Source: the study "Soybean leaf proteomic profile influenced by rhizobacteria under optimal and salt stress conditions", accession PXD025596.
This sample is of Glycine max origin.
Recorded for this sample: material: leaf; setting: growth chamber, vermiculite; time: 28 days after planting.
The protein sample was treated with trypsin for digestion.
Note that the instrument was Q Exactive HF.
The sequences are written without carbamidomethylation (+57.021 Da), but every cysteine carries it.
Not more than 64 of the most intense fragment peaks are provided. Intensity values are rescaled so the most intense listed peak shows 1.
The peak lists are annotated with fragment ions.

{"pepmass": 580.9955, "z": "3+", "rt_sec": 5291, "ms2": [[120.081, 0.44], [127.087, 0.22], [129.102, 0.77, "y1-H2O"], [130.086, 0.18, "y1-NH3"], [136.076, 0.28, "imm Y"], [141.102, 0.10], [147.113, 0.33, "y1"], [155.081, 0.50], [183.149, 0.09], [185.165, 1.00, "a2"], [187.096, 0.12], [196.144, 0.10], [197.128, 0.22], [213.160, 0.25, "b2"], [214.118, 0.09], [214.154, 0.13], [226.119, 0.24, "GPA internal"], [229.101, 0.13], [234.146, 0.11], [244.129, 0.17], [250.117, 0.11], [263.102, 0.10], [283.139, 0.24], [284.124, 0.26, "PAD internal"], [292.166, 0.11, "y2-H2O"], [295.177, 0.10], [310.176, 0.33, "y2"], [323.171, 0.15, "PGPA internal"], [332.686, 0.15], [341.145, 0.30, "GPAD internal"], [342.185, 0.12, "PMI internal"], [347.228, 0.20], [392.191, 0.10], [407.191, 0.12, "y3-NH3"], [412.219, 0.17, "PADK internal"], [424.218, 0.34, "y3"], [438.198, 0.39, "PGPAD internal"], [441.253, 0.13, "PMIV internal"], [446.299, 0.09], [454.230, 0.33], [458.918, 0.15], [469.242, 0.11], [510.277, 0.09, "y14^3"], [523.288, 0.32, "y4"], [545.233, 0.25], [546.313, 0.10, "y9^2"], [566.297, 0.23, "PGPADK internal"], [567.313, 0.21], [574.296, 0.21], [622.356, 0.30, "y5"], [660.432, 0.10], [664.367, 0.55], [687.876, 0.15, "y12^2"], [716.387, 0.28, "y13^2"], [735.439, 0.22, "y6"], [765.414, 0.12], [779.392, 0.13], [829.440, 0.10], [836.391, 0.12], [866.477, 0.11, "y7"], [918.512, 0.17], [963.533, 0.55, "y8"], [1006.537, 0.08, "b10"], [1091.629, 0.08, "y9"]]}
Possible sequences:
1) VIPGPADKPMIVVNYK, 99%
Mods: none | Calculated monoisotopic mass: 1739.9644 Da | Error: +0.1 ppm | Share of listed intensity explained: 57% | Precursor neutral mass: 1739.965 Da | Order not fixed by the main ion series: V1-I2, P5-D7